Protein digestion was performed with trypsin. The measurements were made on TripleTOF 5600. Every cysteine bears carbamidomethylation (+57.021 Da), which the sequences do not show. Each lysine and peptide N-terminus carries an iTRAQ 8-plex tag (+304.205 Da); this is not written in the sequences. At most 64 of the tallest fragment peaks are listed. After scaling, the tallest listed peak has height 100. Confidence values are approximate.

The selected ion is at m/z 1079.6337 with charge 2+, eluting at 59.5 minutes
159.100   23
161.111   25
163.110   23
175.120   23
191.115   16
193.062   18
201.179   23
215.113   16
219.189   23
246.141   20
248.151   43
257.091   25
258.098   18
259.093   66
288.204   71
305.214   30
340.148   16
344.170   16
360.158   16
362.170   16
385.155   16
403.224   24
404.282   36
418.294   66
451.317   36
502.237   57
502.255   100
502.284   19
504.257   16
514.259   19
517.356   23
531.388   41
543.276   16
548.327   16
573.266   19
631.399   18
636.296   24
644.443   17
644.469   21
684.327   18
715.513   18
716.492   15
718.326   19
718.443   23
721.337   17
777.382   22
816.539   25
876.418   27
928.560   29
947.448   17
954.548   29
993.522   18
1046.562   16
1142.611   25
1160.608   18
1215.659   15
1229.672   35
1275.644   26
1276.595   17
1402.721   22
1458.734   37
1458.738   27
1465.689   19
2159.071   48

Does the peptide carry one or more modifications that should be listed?
Negative.

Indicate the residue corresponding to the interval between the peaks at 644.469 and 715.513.
Peak-to-peak difference 71.044; matches alanine (A), residue mass 71.037.

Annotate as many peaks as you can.
y1 = 175.120 | y2 = 288.204 | y3 = 403.224 | y8 = 954.548 | y11 = 1229.672 | b1 = 418.294 | b2 = 531.388 | b3 = 644.469 | b4 = 715.513 | b5 = 816.539 | tag ion = 305.214

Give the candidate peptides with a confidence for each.
LLLATLSSTPIIIDDIR (99%)